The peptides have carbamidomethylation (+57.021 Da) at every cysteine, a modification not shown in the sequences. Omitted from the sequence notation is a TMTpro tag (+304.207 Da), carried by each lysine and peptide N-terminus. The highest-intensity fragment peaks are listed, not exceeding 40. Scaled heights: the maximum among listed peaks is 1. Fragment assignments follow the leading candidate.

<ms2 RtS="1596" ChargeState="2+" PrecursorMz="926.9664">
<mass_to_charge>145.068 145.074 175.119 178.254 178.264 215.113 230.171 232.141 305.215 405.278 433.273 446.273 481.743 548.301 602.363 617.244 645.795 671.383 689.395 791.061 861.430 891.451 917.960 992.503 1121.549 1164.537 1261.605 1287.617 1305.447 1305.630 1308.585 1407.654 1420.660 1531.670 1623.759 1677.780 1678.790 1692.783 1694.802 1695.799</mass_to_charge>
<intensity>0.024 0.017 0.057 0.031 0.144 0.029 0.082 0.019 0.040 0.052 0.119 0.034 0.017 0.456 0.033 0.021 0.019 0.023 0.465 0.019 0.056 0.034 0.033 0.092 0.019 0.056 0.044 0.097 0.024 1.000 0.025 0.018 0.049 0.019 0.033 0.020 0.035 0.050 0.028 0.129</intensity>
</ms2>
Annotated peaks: 175.119 y1, 215.113 y2-NH3, 232.141 y2, 305.215 intact tag, 405.278 a1, 433.273 b1, 446.273 y4, 548.301 b2, 602.363 y6, 617.244 PSETSD internal, 671.383 y7-H2O, 689.395 y7, 861.430 b5, 891.451 y9, 917.960 parent-H2O 2+, 992.503 y10, 1121.549 y11, 1164.537 b8, 1287.617 y13-H2O, 1305.630 y13, 1308.585 b10, 1407.654 b11, 1420.660 y14
Suggested sequence: QDPSETSDSGVTLGR (confidence 99%)
Modified residues: only the fixed ones
Monoisotopic mass: 1851.9135 Da
Precursor mass error: +2.6 ppm
Matched intensity: 79%
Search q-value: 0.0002
Protein: Laminin subunit alpha-4 (Lama4, P97927)
Taxon: Mus musculus
Precursor neutral mass: 1851.918 Da
Order not fixed by the main ion series: P3-S4, S7-D8, T12-L13

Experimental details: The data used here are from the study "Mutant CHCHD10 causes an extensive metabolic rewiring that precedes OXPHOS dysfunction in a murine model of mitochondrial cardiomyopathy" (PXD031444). The specimen is from Mus musculus. Conditions of this sample: material: heart. enzyme=trypsin. Acquisition: HCD on Orbitrap Fusion Lumos.